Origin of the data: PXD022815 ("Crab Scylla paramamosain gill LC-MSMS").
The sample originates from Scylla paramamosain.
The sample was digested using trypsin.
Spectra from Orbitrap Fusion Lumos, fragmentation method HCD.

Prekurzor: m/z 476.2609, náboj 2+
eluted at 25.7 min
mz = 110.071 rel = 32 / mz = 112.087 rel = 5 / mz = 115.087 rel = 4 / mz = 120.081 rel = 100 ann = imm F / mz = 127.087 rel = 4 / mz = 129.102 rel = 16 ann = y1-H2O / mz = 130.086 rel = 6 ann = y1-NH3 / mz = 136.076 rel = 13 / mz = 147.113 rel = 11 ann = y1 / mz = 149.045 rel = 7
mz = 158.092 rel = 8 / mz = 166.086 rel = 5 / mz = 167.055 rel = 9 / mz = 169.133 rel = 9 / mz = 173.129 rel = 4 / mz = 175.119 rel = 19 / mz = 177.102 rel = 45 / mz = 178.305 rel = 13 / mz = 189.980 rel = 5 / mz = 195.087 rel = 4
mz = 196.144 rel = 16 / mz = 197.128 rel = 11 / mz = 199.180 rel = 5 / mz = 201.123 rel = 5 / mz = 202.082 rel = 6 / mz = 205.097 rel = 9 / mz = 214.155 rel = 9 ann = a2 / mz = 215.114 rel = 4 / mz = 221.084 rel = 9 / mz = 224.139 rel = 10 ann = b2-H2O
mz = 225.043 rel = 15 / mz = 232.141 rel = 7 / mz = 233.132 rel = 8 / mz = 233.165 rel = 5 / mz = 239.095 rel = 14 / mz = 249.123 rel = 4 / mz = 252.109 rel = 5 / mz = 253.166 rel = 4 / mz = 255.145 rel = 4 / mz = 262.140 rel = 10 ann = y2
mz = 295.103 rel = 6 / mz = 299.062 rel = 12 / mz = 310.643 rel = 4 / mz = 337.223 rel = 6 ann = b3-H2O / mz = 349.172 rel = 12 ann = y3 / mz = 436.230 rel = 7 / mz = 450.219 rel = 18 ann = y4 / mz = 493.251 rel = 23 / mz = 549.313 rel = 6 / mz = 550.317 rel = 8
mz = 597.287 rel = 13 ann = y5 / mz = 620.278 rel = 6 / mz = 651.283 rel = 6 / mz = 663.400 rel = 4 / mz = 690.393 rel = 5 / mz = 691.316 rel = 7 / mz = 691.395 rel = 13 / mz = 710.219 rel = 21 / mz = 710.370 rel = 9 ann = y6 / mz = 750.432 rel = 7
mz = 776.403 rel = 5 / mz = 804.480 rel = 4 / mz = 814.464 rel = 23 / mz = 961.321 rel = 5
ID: QLLFTSDK
Est. probability: 0.99
Close rivals: nothing close
Mods: none
Theoretical neutral mass: 950.5073 Da
Mass error: -0.1 ppm
Share of listed intensity explained: 31%
Cleavages seen: 6 of 7
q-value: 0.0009
Precursor neutral mass: 950.507 Da